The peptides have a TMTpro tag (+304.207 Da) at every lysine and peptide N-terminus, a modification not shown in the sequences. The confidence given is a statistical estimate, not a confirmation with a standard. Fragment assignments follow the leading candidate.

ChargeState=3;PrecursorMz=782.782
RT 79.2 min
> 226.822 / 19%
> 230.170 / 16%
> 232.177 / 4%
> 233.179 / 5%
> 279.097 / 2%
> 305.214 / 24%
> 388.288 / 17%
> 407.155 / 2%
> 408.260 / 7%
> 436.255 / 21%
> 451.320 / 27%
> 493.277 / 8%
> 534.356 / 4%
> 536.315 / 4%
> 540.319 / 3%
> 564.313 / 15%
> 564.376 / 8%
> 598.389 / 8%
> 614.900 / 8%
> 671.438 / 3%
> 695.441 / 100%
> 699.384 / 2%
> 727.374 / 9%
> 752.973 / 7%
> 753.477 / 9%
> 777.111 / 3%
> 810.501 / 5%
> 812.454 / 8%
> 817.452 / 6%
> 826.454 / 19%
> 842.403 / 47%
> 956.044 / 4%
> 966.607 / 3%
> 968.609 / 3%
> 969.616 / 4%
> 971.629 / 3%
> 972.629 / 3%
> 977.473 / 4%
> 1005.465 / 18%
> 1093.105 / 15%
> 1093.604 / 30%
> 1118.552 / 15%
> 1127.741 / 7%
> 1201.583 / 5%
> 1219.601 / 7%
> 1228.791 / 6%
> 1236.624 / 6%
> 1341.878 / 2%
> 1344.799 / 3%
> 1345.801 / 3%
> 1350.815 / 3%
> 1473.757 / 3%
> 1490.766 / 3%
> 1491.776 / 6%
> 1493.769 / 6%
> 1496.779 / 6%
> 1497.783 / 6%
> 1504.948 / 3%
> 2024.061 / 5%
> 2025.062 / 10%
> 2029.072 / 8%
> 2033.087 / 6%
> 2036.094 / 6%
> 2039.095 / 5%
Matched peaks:
| m/z | ion |
|---|---|
| 451.320 | y1 +K |
| 598.389 | y2 +F |
| 695.441 | y3 +P |
| 1127.741 | y4 +K |
| 564.376 | y4(2+) |
| 1228.791 | y5 +T |
| 614.900 | y5(2+) |
| 1341.878 | y6 +L |
| 671.438 | y6(2+) |
| 1504.948 | y7 +Y |
| 752.973 | y7(2+) |
| 956.044 | y11(2+) |
| 436.255 | b1 +M |
| 493.277 | b2 +G |
| 564.313 | b3 +A |
| 727.374 | b4 +Y |
| 842.403 | b5 +D |
| 1005.465 | b6 +Y |
| 1118.552 | b7 +L |
| 1219.601 | b8 +T |
| 826.454 | b9(2+) +K |
| 1201.583 | b8-H2O |
| 817.452 | b9-H2O(2+) |
| 408.260 | a1 |
| 536.315 | a3 |
| 699.384 | a4 |
| 977.473 | a6 |
| 777.111 | p-NH3(3+) |
| 279.097 | internal YD |
| 407.155 | internal GAYD |
| 534.356 | internal TK |
| 810.501 | internal YLTK |
| 305.214 | intact tag |
| 753.477 | y7(2+) isotope |
Suggested sequence: MGAYDYLTKPFK
How sure: firm, 99%
Other possibilities: none in contention
Modifications: only the fixed ones
Formula: C92[13C]21H175N17[15N]6O27S
Monoisotopic mass: 2345.3275 Da
Explained intensity: 66%
Protein match: Regulator protein pilR (pilR, Q6MMW0)
Location: 95-106
Observed mass: 2345.324 Da
Order not shown by the fragments: none

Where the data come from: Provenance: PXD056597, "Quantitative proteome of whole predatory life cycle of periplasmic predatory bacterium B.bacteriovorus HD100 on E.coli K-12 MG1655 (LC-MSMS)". The sample is from Bdellovibrio bacteriovorus HD100. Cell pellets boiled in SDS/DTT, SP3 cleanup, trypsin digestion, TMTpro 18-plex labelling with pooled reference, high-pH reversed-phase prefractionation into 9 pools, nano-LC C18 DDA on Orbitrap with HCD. Experimental condition: strain: HD100 and K-12 MG1655; material: cell pellet; genotype: wild type; medium: Ca/HEPES buffer. Digestion protease: trypsin. The instrument used was Orbitrap Fusion Lumos.